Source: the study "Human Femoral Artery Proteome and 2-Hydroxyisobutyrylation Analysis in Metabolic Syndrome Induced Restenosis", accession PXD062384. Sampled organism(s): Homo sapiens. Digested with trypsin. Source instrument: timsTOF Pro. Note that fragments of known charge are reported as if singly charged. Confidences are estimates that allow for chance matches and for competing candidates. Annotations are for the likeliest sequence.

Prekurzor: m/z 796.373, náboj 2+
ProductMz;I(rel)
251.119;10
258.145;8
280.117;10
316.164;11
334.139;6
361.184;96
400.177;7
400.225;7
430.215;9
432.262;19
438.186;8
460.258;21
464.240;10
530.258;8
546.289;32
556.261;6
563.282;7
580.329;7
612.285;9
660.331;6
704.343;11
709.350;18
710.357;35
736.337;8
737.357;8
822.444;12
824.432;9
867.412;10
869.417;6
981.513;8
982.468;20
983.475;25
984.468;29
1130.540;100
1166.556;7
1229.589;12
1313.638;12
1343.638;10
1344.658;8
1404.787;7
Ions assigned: 704.34 y6, 867.41 y7 +Y, 1166.56 y10 +DAL, 1313.64 y11 +F, 251.12 a2
Candidate peptides:
1. MFFDALYDEDVVK [fairly confident, 90%]
PTMs: none | Cleavages seen: 4 of 12 | Taxon: Homo sapiens